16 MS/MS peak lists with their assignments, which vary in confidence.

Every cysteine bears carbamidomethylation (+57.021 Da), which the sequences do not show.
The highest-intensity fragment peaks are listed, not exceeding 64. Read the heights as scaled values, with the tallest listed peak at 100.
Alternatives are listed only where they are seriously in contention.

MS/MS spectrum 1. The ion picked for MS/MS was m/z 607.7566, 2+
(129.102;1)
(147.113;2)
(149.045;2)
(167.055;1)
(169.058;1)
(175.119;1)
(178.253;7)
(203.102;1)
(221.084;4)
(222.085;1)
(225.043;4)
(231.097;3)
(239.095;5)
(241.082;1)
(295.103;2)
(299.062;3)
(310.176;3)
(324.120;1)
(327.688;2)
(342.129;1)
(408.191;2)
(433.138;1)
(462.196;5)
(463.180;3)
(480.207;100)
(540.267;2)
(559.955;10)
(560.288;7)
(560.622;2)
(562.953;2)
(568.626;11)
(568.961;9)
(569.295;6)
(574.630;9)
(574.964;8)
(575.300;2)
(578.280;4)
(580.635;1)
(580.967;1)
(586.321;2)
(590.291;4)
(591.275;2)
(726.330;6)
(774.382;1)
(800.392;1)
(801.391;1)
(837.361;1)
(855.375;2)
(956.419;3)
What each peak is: 147.113 -> y1 +K, 310.176 -> y2 +Y, 540.267 -> y4 +TE, 726.330 -> y6 +GE, 855.375 -> y7 +E, 956.419 -> y8 +T, 129.102 -> y1-H2O, 837.361 -> y7-H2O, 241.082 -> b2-H2O, 342.129 -> b3-H2O, 231.097 -> a2
Proposed peptide: EETEGETEYK
Est. probability: 0.90
Source protein: Corepressor interacting with RBPJ 1 (CIR1, Q86X95)
Taxon: Homo sapiens
Order not shown by the fragments: G5-E6, T7-E8

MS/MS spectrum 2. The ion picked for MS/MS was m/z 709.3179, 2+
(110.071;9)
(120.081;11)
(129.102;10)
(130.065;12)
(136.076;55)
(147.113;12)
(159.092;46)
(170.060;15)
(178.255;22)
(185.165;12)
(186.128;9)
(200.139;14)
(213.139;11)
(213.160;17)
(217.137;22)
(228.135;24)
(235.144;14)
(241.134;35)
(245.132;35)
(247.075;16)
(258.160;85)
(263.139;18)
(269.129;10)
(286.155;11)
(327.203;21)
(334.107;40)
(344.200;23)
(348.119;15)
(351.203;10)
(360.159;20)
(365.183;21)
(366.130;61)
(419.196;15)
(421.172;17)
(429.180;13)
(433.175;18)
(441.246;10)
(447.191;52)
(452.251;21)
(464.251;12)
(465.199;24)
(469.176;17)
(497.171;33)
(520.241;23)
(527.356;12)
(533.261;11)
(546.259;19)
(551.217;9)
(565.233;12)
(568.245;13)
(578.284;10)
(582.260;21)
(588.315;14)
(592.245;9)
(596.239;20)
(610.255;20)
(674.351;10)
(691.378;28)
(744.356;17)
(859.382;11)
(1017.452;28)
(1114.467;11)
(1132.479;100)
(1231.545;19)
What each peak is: 147.113 -> y1 +K, 351.203 -> y3 +GF, 452.251 -> y4 +T, 744.356 -> y6 +YE, 859.382 -> y7 +D, 1017.452 -> y9 +GT, 1132.479 -> y10 +D, 1231.545 -> y11 +V, 286.155 -> b2 +WV, 129.102 -> y1-H2O, 1114.467 -> y10-H2O, 258.160 -> a2, 120.081 -> F immonium, 136.076 -> Y immonium, 159.092 -> W immonium
Proposed peptide: WVDGTDYETGFK
Est. probability: 0.99
Source protein: Asialoglycoprotein receptor 1 (ASGR1, P07306)
Taxon: Homo sapiens
Order not shown by the fragments: G4-T5, Y7-E8, G10-F11

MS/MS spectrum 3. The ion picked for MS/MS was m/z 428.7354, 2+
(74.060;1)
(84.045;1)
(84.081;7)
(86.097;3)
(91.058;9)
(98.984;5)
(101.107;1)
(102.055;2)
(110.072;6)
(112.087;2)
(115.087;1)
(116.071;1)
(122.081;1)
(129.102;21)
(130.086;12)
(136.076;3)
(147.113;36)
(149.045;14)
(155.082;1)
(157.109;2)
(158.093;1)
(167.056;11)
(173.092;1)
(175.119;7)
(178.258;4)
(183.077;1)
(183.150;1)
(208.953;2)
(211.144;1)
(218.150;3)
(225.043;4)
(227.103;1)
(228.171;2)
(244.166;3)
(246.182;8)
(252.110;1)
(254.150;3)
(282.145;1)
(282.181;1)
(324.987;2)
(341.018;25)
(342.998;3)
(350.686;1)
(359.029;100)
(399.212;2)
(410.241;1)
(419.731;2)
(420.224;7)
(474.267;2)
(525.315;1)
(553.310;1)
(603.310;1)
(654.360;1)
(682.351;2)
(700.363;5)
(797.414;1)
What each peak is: 175.119 -> y1 +R, 474.267 -> y4 +GIE, 603.310 -> y5 +E, 700.363 -> y6 +P, 350.686 -> y6++, 553.310 -> b5, 682.351 -> b6 +E, 157.109 -> y1-H2O, 158.093 -> y1-NH3, 525.315 -> a5, 654.360 -> a6, 419.731 -> p-H2O++, 420.224 -> p-NH3++, 84.045 -> E-H2O immonium, 86.097 -> L/I immonium, 102.055 -> E immonium, 112.087 -> R-NH3 immonium
Proposed peptide: RPEGIER
Est. probability: 0.90
Source protein: STING ER exit protein (STEEP1, Q9H5V9)
Taxon: Homo sapiens
Order not shown by the fragments: G4-I5

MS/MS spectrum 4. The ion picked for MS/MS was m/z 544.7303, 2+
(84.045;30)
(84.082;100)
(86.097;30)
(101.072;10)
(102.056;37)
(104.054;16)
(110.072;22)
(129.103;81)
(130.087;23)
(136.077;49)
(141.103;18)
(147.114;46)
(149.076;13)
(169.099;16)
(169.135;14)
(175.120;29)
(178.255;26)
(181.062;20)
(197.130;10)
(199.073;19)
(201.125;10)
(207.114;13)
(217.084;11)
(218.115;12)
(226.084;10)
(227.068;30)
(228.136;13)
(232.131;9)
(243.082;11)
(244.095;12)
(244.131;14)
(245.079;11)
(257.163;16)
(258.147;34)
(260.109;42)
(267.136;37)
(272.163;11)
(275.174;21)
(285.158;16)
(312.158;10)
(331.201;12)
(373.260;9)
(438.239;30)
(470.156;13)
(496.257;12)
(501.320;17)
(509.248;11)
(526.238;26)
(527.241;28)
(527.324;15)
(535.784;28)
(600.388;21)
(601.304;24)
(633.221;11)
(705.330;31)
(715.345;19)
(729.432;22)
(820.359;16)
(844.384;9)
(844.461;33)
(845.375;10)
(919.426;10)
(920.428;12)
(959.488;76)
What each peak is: 147.114 -> y1 +K, 275.174 -> y2 +Q, 438.239 -> y3 +Y, 601.304 -> y4 +Y, 715.345 -> y5 +N, 844.384 -> y6 +E, 245.079 -> b2 +ED, 129.103 -> y1-H2O, 130.087 -> y1-NH3, 257.163 -> y2-H2O, 258.147 -> y2-NH3, 227.068 -> b2-H2O, 470.156 -> b4-H2O, 633.221 -> b5-H2O, 102.056 -> a1, 217.084 -> a2, 84.045 -> E-H2O immonium, 84.082 -> K-NH3 immonium, 101.072 -> Q immonium, 136.077 -> Y immonium
Proposed peptide: EDENYYQK
Est. probability: 0.99
Source protein: Nostrin (NOSTRIN, Q8IVI9)
Taxon: Homo sapiens
Order not shown by the fragments: E1-D2

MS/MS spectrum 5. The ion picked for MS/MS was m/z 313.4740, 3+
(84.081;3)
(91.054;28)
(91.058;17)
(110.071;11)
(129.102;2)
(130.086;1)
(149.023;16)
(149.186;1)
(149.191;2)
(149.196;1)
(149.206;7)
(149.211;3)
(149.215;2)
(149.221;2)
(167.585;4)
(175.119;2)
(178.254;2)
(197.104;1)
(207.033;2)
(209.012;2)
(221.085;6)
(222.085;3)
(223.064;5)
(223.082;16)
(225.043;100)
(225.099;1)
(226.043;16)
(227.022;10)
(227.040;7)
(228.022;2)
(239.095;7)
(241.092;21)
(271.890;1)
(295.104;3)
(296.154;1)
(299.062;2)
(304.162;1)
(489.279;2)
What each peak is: 175.119 -> y1 +R, 304.162 -> y2 +E, 225.099 -> b2 +HS, 197.104 -> a2, 110.071 -> H immonium
Proposed peptide: HSHSGEER
Est. probability: 0.90
Source protein: Cyclin-dependent kinase 13 (CDK13, Q14004)
Taxon: Homo sapiens
Order not shown by the fragments: H1-S2, H3-E6

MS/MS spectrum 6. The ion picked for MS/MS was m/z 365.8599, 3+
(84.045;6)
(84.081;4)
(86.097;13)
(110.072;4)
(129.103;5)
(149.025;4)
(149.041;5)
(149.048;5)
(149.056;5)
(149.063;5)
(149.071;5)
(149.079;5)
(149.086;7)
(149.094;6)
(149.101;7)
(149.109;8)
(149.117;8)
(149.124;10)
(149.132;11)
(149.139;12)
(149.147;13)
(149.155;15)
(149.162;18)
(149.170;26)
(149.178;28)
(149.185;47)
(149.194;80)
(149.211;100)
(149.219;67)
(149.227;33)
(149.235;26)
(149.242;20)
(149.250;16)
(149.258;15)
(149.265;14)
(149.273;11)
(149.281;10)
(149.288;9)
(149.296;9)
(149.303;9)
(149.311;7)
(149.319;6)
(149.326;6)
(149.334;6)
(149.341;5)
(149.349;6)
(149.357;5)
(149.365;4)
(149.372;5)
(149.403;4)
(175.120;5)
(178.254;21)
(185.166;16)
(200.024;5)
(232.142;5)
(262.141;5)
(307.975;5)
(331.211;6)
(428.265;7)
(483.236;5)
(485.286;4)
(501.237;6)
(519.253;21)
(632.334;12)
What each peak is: 175.120 -> y1 +R, 232.142 -> y2 +G, 331.211 -> y3 +V, 428.265 -> y4 +P, 485.286 -> y5 +G, 483.236 -> b5, 84.045 -> Q-NH3 immonium
Proposed peptide: GPRGDQGPVGR
Est. probability: 0.90
Source protein: Collagen alpha-2(I) chain (COL1A2, P08123)
Taxon: Homo sapiens
Order not shown by the fragments: G1-D5

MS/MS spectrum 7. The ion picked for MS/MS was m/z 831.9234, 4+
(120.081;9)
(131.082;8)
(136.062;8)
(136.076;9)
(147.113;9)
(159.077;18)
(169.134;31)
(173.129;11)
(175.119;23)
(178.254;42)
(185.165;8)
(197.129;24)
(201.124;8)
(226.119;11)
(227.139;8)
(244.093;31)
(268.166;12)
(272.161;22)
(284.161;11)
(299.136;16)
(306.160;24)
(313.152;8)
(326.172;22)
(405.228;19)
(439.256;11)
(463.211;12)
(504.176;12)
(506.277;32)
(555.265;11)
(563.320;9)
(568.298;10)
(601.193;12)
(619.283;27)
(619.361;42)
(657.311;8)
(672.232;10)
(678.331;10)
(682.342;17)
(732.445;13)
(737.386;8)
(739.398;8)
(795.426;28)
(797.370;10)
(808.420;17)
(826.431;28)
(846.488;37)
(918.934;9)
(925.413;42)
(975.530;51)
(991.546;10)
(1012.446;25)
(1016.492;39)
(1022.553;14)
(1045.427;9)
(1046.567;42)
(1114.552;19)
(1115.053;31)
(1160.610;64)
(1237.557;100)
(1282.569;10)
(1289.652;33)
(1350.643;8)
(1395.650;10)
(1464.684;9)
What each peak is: 175.119 -> y1 +R, 555.265 -> y4 +QHD, 925.413 -> y8, 463.211 -> y8++, 1012.446 -> y9 +S, 1237.557 -> y11 +PQ, 619.283 -> y11++, 1350.643 -> y12 +L, 1464.684 -> y13 +N, 797.370 -> y14++ +E, 1016.492 -> y18++, 1114.552 -> y20++ +PV, 159.077 -> b2 +SA, 272.161 -> b3 +L, 739.398 -> b8, 131.082 -> a2, 268.166 -> int(APV), 284.161 -> int(PVS), 313.152 -> int(PQS), 326.172 -> int(PVE), 439.256 -> int(PVEI), 568.298 -> int(PVEIE), 682.342 -> int(PVEIEN), 1115.053 -> y20++ isotope
Proposed peptide: SALPVSPSISSAPVPVEIENLPQSPGTDQHDR
Est. probability: 0.90
Source protein: Band 4.1-like protein 5 (EPB41L5, Q9HCM4)
Taxon: Homo sapiens
Order not shown by the fragments: S1-A2, P4-S8, I9-A12, P13-V14, P15-I18, P22-Q23, P25-D28, Q29-D31

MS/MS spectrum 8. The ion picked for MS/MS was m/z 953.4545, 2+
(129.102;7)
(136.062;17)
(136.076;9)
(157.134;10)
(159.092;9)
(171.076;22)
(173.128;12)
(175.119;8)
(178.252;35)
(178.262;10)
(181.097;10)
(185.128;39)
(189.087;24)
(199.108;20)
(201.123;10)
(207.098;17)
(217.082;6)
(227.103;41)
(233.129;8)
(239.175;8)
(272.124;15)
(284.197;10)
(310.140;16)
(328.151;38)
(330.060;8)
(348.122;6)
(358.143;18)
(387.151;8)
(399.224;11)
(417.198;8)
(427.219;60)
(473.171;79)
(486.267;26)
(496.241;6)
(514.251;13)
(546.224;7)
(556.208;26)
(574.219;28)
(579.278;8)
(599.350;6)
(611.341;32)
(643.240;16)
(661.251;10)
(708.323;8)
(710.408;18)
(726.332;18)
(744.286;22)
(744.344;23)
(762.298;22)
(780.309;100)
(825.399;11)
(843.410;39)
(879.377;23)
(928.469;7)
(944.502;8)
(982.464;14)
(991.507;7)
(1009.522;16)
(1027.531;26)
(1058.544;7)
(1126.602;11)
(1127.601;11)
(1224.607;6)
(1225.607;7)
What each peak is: 207.098 -> y2 +ST, 780.309 -> y7, 879.377 -> y8 +V, 185.128 -> b2 +LA, 284.197 -> b3 +V, 611.341 -> b6 +PTE, 710.408 -> b7 +V, 1027.531 -> b10 +STE, 1126.602 -> b11 +V, 189.087 -> y2-H2O, 762.298 -> y7-H2O, 1009.522 -> b10-H2O, 157.134 -> a2, 310.140 -> int(PTE-H2O), 328.151 -> int(PTE), 348.122 -> int(MDT), 358.143 -> int(PEM), 417.198 -> int(TEVS), 427.219 -> int(VPTE), 473.171 -> int(PEMD), 514.251 -> int(PTEVS), 574.219 -> int(PEMDT), 661.251 -> int(PEMDTS), 1127.601 -> b11 isotope
Proposed peptide: LAVPTEVSTEVPEMDTST
Est. probability: 0.90
Source protein: Zinc finger protein 593 (ZNF593, O00488)
Taxon: Homo sapiens
Order not shown by the fragments: L1-A2, P4-E6, S8-E10, P12-T16, S17-T18

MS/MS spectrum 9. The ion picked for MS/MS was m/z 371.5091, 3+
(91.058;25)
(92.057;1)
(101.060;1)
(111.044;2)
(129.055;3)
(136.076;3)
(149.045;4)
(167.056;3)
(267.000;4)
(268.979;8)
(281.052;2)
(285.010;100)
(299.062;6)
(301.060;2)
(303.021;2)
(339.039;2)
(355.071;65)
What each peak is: 136.076 -> Y immonium
Proposed peptide: YGGDPQNPHK
Est. probability: 0.60

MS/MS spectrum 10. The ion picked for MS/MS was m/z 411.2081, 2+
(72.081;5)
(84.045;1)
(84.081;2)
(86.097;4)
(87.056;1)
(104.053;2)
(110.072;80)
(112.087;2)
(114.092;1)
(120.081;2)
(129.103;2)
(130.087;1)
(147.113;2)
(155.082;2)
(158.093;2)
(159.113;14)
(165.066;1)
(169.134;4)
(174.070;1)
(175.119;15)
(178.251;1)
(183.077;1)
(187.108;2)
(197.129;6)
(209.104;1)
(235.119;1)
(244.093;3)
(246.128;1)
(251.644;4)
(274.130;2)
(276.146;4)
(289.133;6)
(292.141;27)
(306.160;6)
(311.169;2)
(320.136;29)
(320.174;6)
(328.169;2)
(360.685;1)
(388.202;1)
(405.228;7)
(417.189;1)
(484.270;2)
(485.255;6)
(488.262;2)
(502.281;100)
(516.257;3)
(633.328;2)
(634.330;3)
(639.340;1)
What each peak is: 175.119 -> y1 +R, 306.160 -> y2 +M, 405.228 -> y3 +V, 502.281 -> y4 +P, 251.644 -> y4++, 639.340 -> y5 +H, 320.174 -> y5++, 183.077 -> b2 +(pyro)-QA, 320.136 -> b3 +H, 417.189 -> b4 +P, 516.257 -> b5 +V, 158.093 -> y1-NH3, 289.133 -> y2-NH3, 388.202 -> y3-NH3, 484.270 -> y4-H2O, 485.255 -> y4-NH3, 165.066 -> b2-H2O, 84.045 -> a1, 155.082 -> a2, 292.141 -> a3, 488.262 -> a5, 169.134 -> int(PV-CO), 197.129 -> int(PV), 209.104 -> int(AH), 235.119 -> int(HP), 328.169 -> int(PVM), 72.081 -> V immonium, 104.053 -> M immonium, 110.072 -> H immonium, 112.087 -> R-NH3 immonium
Proposed peptide: (pyro)-QAHPVMR
Est. probability: 0.99
Source protein: RRP12-like protein (RRP12, Q5JTH9)
Taxon: Homo sapiens
Order not shown by the fragments: Q1-A2

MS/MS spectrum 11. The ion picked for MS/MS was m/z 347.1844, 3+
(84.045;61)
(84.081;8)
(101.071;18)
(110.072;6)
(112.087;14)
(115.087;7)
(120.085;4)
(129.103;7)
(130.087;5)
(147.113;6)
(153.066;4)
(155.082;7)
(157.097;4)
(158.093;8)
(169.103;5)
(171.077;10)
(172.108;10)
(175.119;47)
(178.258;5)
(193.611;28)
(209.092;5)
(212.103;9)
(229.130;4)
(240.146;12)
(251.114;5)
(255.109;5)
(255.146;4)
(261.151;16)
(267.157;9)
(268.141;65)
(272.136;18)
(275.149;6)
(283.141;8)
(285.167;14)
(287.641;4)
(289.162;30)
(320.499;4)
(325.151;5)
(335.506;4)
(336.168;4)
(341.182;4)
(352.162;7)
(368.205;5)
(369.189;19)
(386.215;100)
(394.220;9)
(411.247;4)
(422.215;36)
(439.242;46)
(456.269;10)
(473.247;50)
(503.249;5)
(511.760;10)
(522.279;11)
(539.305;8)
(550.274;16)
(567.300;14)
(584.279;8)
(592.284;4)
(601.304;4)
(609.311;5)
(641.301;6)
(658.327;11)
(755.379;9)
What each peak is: 175.119 -> y1 +R, 473.247 -> y5, 601.304 -> y7 +AG, 658.327 -> y8 +G, 755.379 -> y9 +P, 285.167 -> b3 +GAR, 439.242 -> b5 +PG, 567.300 -> b7 +AG, 158.093 -> y1-NH3, 584.279 -> y7-NH3, 641.301 -> y8-NH3, 369.189 -> y9-H2O++, 267.157 -> b3-H2O, 268.141 -> b3-NH3, 422.215 -> b5-NH3, 550.274 -> b7-NH3, 275.149 -> b7-H2O++, 101.071 -> a2, 411.247 -> a5, 539.305 -> a7, 341.182 -> p-H2O+++, 155.082 -> int(PG), 212.103 -> int(GPG), 283.141 -> int(PGAG), 112.087 -> R-NH3 immonium
Proposed peptide: GARPGAGPGGSR
Est. probability: 0.40
Competing matches: GAPRGAGPGGSR (0.35)
The order of two neighbouring residues is in doubt.

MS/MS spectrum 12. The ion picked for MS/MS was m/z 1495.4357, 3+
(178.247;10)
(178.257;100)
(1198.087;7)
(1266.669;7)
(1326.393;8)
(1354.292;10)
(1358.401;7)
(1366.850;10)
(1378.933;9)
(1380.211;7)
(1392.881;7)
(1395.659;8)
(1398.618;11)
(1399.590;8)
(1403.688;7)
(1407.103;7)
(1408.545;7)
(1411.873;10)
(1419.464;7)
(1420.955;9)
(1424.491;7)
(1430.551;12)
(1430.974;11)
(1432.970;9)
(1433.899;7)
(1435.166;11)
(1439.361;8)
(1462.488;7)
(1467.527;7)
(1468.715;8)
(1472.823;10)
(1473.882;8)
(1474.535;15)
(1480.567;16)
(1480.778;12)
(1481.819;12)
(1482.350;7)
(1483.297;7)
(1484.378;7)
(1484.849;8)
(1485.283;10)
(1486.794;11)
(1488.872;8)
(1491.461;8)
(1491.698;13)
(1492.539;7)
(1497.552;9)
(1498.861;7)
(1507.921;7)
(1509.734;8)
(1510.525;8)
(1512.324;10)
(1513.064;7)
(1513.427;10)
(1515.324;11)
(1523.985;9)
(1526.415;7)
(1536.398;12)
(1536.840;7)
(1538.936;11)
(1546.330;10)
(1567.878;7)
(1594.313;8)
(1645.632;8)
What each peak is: none
Proposed peptide: unknown

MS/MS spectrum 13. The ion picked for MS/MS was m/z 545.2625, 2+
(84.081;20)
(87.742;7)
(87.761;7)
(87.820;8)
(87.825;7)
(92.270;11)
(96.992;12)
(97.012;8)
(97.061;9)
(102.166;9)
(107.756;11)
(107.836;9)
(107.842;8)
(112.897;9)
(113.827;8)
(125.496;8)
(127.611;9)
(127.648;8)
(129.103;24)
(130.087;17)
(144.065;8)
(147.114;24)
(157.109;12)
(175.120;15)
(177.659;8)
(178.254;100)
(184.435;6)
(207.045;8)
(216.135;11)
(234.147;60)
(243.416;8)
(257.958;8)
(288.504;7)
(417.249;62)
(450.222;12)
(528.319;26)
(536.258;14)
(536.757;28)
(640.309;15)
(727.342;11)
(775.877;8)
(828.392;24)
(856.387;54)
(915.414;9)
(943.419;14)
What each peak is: 147.114 -> y1 +K, 234.147 -> y2 +S, 450.222 -> y4 +SE, 640.309 -> b5, 727.342 -> b6 +S, 856.387 -> b7 +E, 943.419 -> b8 +S, 129.103 -> y1-H2O, 130.087 -> y1-NH3, 216.135 -> y2-H2O, 915.414 -> y8-H2O, 828.392 -> a7, 536.258 -> p-H2O++, 536.757 -> p-NH3++, 84.081 -> K-NH3 immonium
Proposed peptide: RQPEESESK
Est. probability: 0.80

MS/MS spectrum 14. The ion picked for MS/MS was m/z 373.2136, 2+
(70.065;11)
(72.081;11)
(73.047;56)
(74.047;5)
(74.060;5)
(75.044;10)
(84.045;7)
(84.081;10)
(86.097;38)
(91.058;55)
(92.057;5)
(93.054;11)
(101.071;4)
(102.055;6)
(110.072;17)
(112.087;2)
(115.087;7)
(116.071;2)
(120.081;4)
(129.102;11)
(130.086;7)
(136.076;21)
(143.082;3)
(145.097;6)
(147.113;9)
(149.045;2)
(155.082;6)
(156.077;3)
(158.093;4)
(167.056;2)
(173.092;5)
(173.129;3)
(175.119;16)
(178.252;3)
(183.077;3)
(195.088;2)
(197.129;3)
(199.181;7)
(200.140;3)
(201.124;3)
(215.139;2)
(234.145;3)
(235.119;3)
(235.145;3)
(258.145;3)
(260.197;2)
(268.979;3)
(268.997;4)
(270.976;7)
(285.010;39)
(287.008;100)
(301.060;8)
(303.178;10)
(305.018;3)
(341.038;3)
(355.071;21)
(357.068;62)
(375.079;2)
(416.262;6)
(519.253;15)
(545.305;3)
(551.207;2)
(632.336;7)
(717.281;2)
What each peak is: 175.119 -> y1 +R, 303.178 -> y3 +GA, 416.262 -> y4 +L, 545.305 -> y5 +E, 632.336 -> y6 +S, 201.124 -> b2 +IS, 158.093 -> y1-NH3, 173.129 -> a2, 84.045 -> E-H2O immonium, 86.097 -> L/I immonium, 102.055 -> E immonium, 112.087 -> R-NH3 immonium
Proposed peptide: ISELGAR
Est. probability: 0.75

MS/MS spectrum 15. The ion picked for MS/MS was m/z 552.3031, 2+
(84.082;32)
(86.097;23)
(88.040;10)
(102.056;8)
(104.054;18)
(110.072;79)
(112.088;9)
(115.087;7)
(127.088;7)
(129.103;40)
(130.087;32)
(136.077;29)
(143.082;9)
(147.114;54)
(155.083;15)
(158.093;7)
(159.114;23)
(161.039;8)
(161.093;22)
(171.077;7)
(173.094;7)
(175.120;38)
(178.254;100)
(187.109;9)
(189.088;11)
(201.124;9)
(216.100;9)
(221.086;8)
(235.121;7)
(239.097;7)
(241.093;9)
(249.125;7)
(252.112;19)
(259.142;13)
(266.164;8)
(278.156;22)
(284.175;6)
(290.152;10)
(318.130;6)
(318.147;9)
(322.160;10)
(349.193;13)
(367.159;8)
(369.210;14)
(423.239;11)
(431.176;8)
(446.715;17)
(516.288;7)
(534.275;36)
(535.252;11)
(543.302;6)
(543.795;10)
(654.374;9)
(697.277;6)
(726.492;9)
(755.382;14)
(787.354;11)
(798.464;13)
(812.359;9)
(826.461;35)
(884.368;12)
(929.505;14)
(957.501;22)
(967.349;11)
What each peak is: 147.114 -> y1 +K, 278.156 -> y2 +M, 349.193 -> y3 +A, 654.374 -> b5, 826.461 -> b7 +TA, 957.501 -> b8 +M, 129.103 -> y1-H2O, 130.087 -> y1-NH3, 369.210 -> b6-H2O++, 798.464 -> a7, 929.505 -> a8, 543.302 -> p-H2O++, 543.795 -> p-NH3++, 84.082 -> K-NH3 immonium, 86.097 -> L/I immonium, 104.054 -> M immonium, 112.088 -> R-NH3 immonium
Proposed peptide: RQQQLTAMK
Est. probability: 0.60

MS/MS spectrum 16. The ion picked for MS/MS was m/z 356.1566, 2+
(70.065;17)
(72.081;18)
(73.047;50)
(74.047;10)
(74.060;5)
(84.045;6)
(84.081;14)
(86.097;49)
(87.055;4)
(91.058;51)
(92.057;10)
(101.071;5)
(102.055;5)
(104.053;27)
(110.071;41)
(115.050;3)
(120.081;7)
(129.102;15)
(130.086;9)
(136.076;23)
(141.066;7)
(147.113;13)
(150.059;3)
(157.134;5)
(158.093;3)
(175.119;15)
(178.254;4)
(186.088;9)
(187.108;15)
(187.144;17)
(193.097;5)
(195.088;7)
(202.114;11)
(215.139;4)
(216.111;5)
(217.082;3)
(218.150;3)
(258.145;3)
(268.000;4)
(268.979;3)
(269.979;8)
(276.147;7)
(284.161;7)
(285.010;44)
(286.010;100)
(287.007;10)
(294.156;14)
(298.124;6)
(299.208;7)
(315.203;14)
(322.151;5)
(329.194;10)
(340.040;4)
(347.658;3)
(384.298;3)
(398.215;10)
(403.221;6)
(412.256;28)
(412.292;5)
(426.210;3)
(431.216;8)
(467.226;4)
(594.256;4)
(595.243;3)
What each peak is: none
Proposed peptide: no peptide assigned

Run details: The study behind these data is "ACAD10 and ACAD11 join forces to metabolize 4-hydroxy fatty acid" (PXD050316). Source organism: Homo sapiens. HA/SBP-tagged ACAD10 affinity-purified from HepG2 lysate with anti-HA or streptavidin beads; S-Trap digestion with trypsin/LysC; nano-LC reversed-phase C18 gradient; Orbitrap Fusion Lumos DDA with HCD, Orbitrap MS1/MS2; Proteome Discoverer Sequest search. Digested with trypsin. Mass spectrometer Orbitrap Fusion Lumos, fragmentation HCD.